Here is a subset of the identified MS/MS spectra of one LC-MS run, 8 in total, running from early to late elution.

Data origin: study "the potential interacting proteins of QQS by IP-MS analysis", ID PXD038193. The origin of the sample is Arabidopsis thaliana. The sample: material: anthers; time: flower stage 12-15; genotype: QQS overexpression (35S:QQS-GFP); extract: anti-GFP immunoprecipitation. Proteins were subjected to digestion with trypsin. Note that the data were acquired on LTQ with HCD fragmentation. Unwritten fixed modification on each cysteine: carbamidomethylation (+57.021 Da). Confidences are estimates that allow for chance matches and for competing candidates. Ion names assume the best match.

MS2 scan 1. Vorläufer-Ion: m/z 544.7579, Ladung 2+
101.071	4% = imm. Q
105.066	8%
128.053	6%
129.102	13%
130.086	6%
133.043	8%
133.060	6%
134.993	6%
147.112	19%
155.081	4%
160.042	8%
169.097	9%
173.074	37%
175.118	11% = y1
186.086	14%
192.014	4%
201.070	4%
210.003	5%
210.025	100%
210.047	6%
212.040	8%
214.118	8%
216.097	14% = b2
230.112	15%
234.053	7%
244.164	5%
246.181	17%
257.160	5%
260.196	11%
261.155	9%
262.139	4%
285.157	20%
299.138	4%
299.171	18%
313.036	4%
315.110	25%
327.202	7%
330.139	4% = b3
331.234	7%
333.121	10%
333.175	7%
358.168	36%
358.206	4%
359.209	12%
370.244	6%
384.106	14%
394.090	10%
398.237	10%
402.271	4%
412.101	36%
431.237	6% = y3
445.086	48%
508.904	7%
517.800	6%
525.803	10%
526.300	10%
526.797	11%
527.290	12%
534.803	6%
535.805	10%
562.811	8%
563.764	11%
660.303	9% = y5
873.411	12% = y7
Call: SQNVNDQQR [0.90]
Monoisotopic mass: 1087.5006 Da | Explained intensity: 8% | Observed mass: 1087.501 Da

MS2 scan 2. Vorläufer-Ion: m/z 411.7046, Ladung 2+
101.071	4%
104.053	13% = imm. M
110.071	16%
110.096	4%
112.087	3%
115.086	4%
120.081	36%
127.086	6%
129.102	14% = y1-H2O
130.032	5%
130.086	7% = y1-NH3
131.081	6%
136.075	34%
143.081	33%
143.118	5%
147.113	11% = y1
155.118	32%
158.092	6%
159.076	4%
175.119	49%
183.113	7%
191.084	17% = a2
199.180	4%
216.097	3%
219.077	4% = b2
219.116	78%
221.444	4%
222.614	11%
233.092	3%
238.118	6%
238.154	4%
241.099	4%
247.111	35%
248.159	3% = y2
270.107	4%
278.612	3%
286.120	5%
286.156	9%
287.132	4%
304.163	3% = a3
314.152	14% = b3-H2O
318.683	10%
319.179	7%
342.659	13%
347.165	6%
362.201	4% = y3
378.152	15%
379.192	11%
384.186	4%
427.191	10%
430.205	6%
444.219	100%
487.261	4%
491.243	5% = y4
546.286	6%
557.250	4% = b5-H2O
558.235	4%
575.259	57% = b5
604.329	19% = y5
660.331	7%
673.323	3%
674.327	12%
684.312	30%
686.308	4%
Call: SMLENTK [0.95]
Monoisotopic mass: 821.3953 Da | Explained intensity: 20% | Observed mass: 821.395 Da

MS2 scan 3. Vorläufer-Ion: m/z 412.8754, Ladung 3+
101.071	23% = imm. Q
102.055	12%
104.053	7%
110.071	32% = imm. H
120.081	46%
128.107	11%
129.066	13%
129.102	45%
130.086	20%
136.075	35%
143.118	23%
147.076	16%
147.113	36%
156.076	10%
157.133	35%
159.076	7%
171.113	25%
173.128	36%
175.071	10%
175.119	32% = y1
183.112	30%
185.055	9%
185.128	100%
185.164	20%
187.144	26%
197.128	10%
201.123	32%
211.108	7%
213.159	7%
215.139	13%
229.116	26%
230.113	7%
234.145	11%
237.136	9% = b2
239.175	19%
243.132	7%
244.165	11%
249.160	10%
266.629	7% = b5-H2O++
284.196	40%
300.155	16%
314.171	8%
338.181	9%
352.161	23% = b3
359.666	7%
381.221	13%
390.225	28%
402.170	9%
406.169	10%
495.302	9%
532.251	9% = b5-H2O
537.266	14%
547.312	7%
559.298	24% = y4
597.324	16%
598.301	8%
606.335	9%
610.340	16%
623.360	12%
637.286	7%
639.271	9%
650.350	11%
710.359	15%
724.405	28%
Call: HVDPTQPTWR [0.90]
Monoisotopic mass: 1235.6047 Da | Explained intensity: 13% | Observed mass: 1235.604 Da

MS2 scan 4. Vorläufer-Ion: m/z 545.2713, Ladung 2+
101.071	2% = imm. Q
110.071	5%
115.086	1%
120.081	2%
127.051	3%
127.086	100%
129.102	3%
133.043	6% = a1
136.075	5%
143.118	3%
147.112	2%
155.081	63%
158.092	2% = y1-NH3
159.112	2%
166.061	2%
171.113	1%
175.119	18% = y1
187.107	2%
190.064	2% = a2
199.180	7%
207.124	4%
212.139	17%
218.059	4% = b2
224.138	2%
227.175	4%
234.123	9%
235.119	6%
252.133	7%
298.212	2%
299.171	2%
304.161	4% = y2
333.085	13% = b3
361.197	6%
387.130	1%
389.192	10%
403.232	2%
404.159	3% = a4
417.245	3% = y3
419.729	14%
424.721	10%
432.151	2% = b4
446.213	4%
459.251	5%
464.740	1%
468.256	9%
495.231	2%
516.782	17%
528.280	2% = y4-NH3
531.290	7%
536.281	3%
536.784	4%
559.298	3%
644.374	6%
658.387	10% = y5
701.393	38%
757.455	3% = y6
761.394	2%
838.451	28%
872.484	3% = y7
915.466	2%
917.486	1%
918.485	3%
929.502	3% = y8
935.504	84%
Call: CGDVIQLER [0.90]
Monoisotopic mass: 1088.5284 Da | Explained intensity: 13% | Observed mass: 1088.528 Da

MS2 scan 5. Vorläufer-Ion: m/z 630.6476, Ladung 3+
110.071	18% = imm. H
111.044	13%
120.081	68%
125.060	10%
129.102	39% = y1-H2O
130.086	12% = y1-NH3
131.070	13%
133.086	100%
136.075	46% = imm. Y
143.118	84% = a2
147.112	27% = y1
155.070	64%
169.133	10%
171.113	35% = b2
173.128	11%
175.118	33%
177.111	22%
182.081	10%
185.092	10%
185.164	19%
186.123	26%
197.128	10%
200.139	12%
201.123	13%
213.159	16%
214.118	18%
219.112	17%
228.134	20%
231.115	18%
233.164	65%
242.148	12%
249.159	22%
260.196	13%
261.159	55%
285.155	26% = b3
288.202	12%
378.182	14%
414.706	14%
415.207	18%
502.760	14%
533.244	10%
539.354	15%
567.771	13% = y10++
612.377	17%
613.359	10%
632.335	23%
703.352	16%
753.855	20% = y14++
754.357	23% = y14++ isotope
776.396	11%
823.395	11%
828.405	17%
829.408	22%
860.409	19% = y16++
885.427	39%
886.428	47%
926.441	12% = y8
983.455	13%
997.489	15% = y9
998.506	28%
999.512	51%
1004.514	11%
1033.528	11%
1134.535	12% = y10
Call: AVNVADSVHAYSEITGEK [0.90]
Monoisotopic mass: 1888.9167 Da | Explained intensity: 26% | Observed mass: 1888.921 Da

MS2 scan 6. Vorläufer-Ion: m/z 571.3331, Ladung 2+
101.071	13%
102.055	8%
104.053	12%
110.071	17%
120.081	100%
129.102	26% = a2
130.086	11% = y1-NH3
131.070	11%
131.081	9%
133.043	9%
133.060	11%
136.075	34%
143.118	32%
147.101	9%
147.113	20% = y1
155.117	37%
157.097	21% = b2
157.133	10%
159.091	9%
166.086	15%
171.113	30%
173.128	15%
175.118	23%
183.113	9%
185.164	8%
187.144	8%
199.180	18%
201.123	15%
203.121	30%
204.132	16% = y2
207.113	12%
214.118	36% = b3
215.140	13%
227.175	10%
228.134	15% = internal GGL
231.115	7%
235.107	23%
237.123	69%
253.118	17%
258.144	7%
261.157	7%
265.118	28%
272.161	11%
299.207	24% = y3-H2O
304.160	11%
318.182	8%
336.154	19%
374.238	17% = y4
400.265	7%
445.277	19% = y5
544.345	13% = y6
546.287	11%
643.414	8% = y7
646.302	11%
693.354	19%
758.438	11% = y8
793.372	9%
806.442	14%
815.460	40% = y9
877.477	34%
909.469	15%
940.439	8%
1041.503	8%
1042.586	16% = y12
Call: VGGLGDVVAGLGK [0.99]
Monoisotopic mass: 1140.6503 Da | Explained intensity: 25% | Observed mass: 1140.652 Da

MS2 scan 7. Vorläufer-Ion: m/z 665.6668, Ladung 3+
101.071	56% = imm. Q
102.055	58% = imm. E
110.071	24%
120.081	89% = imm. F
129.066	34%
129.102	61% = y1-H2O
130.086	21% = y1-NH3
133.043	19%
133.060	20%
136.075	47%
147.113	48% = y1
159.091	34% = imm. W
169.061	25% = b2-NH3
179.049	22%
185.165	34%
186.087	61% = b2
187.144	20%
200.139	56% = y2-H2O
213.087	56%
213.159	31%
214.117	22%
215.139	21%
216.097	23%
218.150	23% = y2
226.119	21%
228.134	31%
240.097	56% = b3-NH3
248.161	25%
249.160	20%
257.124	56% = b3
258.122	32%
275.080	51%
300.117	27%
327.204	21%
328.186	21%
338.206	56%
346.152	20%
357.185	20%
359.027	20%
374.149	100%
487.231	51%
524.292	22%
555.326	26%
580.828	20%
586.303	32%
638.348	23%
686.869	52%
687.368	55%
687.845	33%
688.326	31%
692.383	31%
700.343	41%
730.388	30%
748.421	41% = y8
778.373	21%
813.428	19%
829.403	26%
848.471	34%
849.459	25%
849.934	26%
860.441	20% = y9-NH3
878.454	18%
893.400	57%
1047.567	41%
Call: GQAWVVFDNTESASTAIAK [0.90]
Monoisotopic mass: 1993.9745 Da | Explained intensity: 31% | Observed mass: 1993.979 Da
Another precursor seems to contribute: CNVLVNIEQQSPDIAQGVHGHLTK (4+), giving 248.161: y2, 275.080: b2, 374.149: b3, 487.231: b4, 555.326: y5, 586.303: b5, 692.383: y6, 700.343: b6, 813.428: b7, 848.471: y8, 1047.567: y10

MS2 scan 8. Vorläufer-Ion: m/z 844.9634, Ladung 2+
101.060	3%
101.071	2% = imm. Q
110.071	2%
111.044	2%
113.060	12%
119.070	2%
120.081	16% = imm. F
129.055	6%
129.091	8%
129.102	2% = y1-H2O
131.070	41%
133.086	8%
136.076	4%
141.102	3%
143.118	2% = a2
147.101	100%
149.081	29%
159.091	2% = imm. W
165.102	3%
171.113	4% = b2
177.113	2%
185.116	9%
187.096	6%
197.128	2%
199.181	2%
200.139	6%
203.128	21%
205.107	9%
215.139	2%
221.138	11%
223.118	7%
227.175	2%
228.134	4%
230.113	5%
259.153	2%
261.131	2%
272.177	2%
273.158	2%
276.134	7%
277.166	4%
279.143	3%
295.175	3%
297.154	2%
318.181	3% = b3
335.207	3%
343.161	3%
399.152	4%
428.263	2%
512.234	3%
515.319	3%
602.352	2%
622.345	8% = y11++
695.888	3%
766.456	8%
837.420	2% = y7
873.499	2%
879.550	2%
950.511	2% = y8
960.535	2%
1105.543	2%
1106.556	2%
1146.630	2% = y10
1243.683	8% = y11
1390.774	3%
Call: VAFQPPVLGWQTAFK [0.90]
Monoisotopic mass: 1687.9086 Da | Explained intensity: 12% | Observed mass: 1687.912 Da